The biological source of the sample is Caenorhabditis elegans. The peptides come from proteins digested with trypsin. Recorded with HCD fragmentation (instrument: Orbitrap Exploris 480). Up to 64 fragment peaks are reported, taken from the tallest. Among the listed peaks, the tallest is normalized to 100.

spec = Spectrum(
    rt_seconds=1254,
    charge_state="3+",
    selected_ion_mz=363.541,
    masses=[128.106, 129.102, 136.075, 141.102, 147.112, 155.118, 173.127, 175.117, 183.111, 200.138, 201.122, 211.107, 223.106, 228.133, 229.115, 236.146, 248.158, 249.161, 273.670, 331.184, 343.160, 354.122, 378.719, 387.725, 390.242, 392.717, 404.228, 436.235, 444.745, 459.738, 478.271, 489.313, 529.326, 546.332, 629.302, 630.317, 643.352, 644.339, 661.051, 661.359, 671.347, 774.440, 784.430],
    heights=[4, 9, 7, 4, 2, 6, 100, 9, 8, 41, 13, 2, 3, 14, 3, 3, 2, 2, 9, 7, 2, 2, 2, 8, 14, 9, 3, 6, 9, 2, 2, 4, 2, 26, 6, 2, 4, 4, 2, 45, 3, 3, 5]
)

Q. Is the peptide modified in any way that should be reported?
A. None to report.

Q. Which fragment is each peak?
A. 173.127 [a2], 175.117 [y1], 183.111 [b2-H2O], 200.138 [internal LN-CO], 201.122 [b2], 228.133 [internal LN], 229.115 [internal LD], 273.670 [y5++], 331.184 [y6++], 343.160 [internal NLD], 378.719 [y7-H2O++], 387.725 [y7++], 390.242 [y3], 436.235 [y8-NH3++], 444.745 [y8++], 489.313 [y4], 546.332 [y5], 643.352 [y6-H2O], 661.359 [y6], 774.440 [y7]

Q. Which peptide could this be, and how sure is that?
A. SLNLDGVSKR
How sure: very strong, 99%